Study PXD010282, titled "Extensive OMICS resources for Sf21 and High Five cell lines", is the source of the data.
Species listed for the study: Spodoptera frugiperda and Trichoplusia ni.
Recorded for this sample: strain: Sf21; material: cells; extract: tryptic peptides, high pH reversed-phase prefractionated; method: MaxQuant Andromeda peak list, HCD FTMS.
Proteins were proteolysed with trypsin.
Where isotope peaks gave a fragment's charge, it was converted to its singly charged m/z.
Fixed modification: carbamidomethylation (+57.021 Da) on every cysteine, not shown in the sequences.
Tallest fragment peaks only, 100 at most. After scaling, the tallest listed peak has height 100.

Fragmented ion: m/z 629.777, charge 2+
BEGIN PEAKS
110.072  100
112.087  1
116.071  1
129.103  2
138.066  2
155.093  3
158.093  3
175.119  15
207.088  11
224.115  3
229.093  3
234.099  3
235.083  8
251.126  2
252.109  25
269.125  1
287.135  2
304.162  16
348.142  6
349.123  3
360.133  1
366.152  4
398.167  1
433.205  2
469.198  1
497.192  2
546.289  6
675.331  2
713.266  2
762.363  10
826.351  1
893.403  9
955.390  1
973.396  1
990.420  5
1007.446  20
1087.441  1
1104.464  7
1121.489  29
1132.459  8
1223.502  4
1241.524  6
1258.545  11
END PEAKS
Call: HNNMSELEER
Probability correct: 99%
Close rivals: -
Modifications: none
Theoretical neutral mass: 1257.5408 Da
Share of listed intensity explained: 87%
Protein: Forkhead box protein K1 (LOC118263974, A0A9R0EGM4)
Residues: 535-544
Organism: Spodoptera frugiperda
Observed mass: 1257.539 Da
Annotated peaks: {"175.119": "y1 +R", "304.162": "y2 +E", "433.205": "y3 +E", "546.289": "y4 +L", "675.331": "y5 +E", "762.363": "y6 +S", "893.403": "y7 +M", "1007.446": "y8 +N", "1121.489": "y9 +N", "252.109": "b2 +HN", "366.152": "b3 +N", "497.192": "b4 +M", "713.266": "b6 +SE", "826.351": "b7 +L", "955.390": "b8 +E", "158.093": "y1-NH3", "287.135": "y2-NH3", "990.420": "y8-NH3", "1104.464": "y9-NH3", "234.099": "b2-H2O", "235.083": "b2-NH3", "348.142": "b3-H2O", "349.123": "b3-NH3", "469.198": "b8-H2O++", "224.115": "a2", "1258.545": "precursor", "229.093": "int(NN)", "360.133": "int(NNM)", "110.072": "imm. H", "112.087": "imm. R-NH3"}